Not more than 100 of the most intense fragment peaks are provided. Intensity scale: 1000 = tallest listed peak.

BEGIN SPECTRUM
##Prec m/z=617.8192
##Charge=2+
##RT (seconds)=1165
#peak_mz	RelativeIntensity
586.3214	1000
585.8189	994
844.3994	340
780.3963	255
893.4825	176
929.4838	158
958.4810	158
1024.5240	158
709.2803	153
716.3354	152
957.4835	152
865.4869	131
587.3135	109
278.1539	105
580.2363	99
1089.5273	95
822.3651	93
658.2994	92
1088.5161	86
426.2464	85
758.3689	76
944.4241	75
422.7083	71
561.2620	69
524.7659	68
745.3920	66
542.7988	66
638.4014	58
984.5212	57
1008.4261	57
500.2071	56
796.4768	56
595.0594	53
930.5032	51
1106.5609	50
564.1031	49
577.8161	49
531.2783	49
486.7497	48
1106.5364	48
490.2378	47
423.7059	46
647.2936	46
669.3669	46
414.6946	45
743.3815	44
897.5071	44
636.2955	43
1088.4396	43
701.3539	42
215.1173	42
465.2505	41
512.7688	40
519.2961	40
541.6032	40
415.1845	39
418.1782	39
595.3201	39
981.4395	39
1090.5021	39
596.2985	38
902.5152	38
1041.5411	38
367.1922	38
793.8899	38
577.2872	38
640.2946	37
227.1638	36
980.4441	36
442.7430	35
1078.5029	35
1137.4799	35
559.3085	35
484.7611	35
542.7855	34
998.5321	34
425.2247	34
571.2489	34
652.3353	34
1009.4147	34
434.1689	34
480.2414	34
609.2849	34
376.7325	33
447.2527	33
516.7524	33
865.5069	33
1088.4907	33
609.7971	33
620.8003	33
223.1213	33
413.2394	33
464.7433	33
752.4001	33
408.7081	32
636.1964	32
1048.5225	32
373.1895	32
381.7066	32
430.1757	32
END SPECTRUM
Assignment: SVM[Oxidation]RPEQIMK
Probability: 0.60
Lower-ranked matches: none
What each peak is:
| m/z | ion |
|---|---|
| 278.1539 | y2 |
| 422.7083 | b7++ |
| 426.2464 | b4-CH4SO |
| 442.7430 | y7-NH3++ |
| 490.2378 | b4 |
| 519.2961 | y4 |
| 524.7659 | y8++ |
| 585.8189 | precursor-CH4SO++ |
| 586.3214 | precursor-CH4SO++ isotope |
| 716.3354 | b6 |
| 745.3920 | y6 |
| 780.3963 | b7-CH4SO |
| 844.3994 | b7 |
| 893.4825 | b8-CH4SO |
| 929.4838 | a8 |
| 957.4835 | b8 |
| 958.4810 | b8 isotope |
| 1024.5240 | b9-CH4SO |
| 1048.5225 | y8 |
| 1088.5161 | b9 |
| 1089.5273 | b9 isotope |

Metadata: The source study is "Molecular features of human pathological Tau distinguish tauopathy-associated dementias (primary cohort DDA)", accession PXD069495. This one is from Homo sapiens. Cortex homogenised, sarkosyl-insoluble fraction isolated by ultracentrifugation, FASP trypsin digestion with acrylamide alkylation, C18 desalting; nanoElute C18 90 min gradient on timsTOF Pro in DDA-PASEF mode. Sample conditions: material: cerebral cortex; clinical group: chronic traumatic encephalopathy; extract: sarkosyl-insoluble fraction. The enzyme used for digestion was trypsin. Measurements were performed with timsTOF Pro as the instrument.